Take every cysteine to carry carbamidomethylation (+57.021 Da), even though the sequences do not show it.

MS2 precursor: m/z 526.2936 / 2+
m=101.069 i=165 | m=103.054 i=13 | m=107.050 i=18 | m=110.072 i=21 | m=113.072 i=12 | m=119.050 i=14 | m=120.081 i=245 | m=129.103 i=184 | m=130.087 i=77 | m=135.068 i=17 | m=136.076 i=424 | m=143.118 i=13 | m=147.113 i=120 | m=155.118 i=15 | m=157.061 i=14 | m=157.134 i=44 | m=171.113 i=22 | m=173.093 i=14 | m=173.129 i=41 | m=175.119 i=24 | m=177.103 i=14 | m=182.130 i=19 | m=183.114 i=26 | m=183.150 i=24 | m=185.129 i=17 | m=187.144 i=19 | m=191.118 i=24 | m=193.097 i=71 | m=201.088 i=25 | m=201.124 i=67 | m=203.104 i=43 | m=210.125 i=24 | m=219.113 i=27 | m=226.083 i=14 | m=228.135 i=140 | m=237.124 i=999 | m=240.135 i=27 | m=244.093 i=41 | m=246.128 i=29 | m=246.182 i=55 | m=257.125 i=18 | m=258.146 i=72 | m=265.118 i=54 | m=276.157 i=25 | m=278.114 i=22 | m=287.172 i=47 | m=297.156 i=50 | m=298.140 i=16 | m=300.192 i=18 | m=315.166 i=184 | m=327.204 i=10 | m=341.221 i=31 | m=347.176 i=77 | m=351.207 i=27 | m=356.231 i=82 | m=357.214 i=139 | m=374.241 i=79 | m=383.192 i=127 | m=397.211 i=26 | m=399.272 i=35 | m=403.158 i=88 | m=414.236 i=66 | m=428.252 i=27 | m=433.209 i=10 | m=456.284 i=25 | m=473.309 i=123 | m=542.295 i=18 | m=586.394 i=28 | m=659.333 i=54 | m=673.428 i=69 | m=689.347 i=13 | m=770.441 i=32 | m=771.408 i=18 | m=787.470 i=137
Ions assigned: y1 +K = 147.113; y2 +V = 246.182; y3 +Q = 374.241; y4 +V = 473.309; y5 +L = 586.394; y6 +S = 673.428; y7 +N = 787.470; b2 +TY = 265.118; y1-18 = 129.103; y1-17 = 130.087; y3-18 = 356.231; y3-17 = 357.214; y4-17 = 456.284; y7-17 = 770.441; a2 = 237.124; SL-28 internal = 173.129; SL-18 internal = 183.114; SL internal = 201.124; VQ internal = 228.135; YN internal = 278.114; NSL-18 internal = 297.156; SLV internal = 300.192; NSL internal = 315.166; VQV internal = 327.204; LVQ internal = 341.221; NSLV internal = 414.236; SLVQ internal = 428.252; immonium Y = 136.076
Sequence: TYNSLVQVK (near certain)
Mods: none
Chemical formula: C47H78N12O15
Precursor mass error: +1.6 ppm
Precursor neutral mass: 1050.573 Da
Order taken from the database: T1-Y2

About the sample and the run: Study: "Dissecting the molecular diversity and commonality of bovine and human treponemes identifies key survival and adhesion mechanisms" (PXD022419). The sample: material: cell pellet. Proteolytic enzyme: trypsin. The measurements were made on Q Exactive.